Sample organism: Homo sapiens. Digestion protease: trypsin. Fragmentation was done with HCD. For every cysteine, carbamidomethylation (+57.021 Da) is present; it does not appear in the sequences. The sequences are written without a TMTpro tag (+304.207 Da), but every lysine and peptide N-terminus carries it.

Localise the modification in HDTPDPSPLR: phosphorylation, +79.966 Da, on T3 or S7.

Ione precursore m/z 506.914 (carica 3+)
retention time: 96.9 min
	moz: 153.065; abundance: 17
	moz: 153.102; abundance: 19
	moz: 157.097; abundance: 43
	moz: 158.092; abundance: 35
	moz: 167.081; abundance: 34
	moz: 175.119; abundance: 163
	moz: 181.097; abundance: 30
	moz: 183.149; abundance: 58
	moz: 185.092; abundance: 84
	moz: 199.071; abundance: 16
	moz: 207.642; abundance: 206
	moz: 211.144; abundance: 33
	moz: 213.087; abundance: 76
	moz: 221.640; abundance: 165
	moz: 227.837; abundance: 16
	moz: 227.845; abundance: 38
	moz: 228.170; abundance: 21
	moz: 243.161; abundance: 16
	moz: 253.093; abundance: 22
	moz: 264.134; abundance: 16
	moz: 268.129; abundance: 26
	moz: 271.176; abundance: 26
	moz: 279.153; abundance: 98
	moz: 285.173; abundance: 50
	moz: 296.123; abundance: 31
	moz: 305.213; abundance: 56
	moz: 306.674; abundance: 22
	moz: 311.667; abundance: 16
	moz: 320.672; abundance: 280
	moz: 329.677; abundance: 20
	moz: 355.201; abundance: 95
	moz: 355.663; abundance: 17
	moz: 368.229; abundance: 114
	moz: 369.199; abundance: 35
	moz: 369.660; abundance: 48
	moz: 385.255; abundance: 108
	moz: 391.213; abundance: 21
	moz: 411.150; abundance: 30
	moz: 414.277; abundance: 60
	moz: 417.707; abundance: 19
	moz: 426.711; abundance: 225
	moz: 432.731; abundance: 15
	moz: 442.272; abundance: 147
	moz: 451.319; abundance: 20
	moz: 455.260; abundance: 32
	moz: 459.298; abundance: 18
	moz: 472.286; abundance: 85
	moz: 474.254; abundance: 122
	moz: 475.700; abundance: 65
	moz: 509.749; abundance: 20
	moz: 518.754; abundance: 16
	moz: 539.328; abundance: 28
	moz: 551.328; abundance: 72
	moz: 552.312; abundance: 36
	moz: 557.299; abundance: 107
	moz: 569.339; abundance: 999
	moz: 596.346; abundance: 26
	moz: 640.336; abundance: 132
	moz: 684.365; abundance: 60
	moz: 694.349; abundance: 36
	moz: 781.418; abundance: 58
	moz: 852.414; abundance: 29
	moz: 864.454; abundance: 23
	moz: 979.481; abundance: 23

Ion(s) y4 at 472.286, b5++ at 475.700 and y5 at 569.339: match for T3, no match for S7. T3 bears the modification, and the peptide is HDT[+79.9663]PDPSPLR.

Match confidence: 0.99
Interpreted peaks:
157.097  int PS-CO
158.092  y1-NH3
167.081  int PS-H2O
175.119  y1
183.149  int PL-CO
185.092  int PS
211.144  int PL
213.087  int PD
221.640  b1++
271.176  y2-NH3
279.153  b2++
285.173  y5++
305.213  intact tag
320.672  b3-H3PO4++
368.229  y3-NH3
369.199  b4-H3PO4++
369.660  b3++
385.255  y3
391.213  y7++
414.277  a1
426.711  b5-H3PO4++
432.731  y8-H3PO4++
442.272  b1
455.260  y4-NH3
472.286  y4
474.254  precursor-H3PO4+++
475.700  b5++
518.754  b7-H3PO4++
551.328  y5-H2O
552.312  y5-NH3
557.299  b2
569.339  y5
640.336  b3-H3PO4
684.365  y6
781.418  y7
852.414  b5-H3PO4
864.454  y8-H3PO4
979.481  y9-H3PO4